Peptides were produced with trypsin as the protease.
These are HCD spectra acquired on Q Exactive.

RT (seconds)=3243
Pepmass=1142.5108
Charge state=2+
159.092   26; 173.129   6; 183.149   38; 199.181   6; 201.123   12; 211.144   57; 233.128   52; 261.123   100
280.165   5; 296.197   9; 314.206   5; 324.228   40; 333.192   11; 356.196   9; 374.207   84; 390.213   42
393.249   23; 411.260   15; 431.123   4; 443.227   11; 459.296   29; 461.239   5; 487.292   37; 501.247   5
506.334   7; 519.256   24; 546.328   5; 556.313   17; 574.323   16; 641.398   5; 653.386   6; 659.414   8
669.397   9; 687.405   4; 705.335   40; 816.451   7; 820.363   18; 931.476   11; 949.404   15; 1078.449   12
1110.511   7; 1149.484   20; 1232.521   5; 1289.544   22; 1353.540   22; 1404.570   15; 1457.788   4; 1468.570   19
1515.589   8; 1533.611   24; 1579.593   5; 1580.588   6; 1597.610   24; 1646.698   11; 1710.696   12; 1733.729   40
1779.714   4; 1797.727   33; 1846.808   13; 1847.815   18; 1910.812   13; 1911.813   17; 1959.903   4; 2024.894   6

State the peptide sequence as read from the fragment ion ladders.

At charge 2+, a precursor m/z of 1142.5108 gives a neutral mass of 2283.007 Da.

y ladder (C-terminus first), start = water + proton (19.018):
y2 333.192: +314.174 = possibly K + W (order not shown)
y3 390.213: +57.021 = G
y4 519.256: +129.043 = E
y5 705.335: +186.079 = W
y6 820.363: +115.028 = D
y7 949.404: +129.041 = E
y8 1078.449: +129.045 = E
y9 1149.484: +71.035 = A
y11 1353.540: +204.056 = possibly G + M(+15.99) (order not shown)
y12 1468.570: +115.030 = D
y13 1597.610: +129.040 = E
y14 1710.696: +113.086 = L/I
y15 1797.727: +87.031 = S
y16 1910.812: +113.085 = L/I
Last y ion to whole peptide (MH+): 373.20 = an unresolved gap

b ions read from the N-terminal end; the starting point is a proton (1.007):
b2 261.123: +260.116 = possibly L/I + M(+15.99), or P + Y (order not shown)
b3 374.207: +113.084 = L/I
b4 487.292: +113.085 = L/I
b5 574.323: +87.031 = S
b6 687.405: +113.082 = L/I
b7 816.451: +129.046 = E
b8 931.476: +115.025 = D

Combined: <260.116>LLSLED<204.056>AEEDWEG<314.174>. These steps give only the mass of each gap. Read L as L or I.

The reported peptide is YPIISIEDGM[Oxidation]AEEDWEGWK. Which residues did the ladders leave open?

- YP: calculated 260.116, observed 260.116
- GM[Oxidation]: calculated 204.057, observed 204.056
- WK: calculated 314.174, observed 314.174
Calculated mass 2283.004 Da; observed 2283.007 Da.

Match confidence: 99%
Annotated peaks: 159.092: W immonium, 173.129: int IS-CO, 183.149: int PI-CO, 201.123: int IS, 211.144: int PI, 233.128: a2, 261.123: b2, 296.197: int IIS-H2O, 314.206: int IIS, 324.228: int PII, 333.192: y2, 356.196: b3-H2O, 374.207: b3, 390.213: y3, 411.260: int PIIS, 459.296: a4, 487.292: b4, 501.247: y4-H2O, 519.256: y4, 546.328: a5, 556.313: b5-H2O, 574.323: b5, 653.386: int PIISIE, 659.414: a6, 669.397: b6-H2O, 687.405: b6, 705.335: y5, 816.451: b7, 820.363: y6, 931.476: b8, 949.404: y7, 1078.449: y8, 1110.511: prec-CH4SO^2, 1149.484: y9, 1232.521: y10-CH4SO, 1289.544: y11-CH4SO, 1353.540: y11, 1404.570: y12-CH4SO, 1468.570: y12, 1533.611: y13-CH4SO, 1579.593: y13-H2O, 1580.588: y13-NH3, 1597.610: y13, 1646.698: y14-CH4SO, 1710.696: y14, 1733.729: y15-CH4SO, 1779.714: y15-H2O, 1797.727: y15, 1846.808: y16-CH4SO, 1847.815: y16-CH4SO isotope, 1910.812: y16, 1911.813: y16 isotope, 1959.903: y17-CH4SO